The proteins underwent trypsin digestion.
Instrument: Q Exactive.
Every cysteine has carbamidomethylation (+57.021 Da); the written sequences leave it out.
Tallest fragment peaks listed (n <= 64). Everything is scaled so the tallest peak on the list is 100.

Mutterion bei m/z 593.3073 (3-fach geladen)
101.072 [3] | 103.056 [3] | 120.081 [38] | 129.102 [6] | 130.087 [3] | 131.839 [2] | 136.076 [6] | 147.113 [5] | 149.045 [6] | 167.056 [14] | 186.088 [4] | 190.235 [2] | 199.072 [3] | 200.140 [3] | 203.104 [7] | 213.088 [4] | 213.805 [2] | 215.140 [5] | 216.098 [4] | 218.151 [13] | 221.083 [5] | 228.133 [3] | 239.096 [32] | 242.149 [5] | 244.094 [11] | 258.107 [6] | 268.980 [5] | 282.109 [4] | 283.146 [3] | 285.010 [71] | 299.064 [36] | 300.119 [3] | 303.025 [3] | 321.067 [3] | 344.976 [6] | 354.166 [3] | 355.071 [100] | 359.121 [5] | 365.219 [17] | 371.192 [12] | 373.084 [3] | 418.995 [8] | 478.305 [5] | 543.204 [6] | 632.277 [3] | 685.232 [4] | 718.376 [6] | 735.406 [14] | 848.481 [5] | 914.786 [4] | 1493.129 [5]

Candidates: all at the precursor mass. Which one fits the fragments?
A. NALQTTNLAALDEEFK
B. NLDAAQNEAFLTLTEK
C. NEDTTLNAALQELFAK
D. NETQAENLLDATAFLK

C. Compare the matched b and y ions: 2 for A, 3 for B, 7 for C and 3 for D.

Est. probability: 99%
Labelled peaks: {"y_1": 147.11, "y_2": 218.15, "y_3": 365.22, "y_4": 478.31, "y_6": 735.41, "b_2": 244.09, "b_3": 359.12, "y_1-H2O": 129.10, "y_1-NH3": 130.09, "y_2-H2O": 200.14, "y_6-NH3": 718.38, "b_5-H2O": 543.20, "a_2": 216.10, "int. LQE": 371.19, "imm(Q)": 101.07, "imm(F)": 120.08}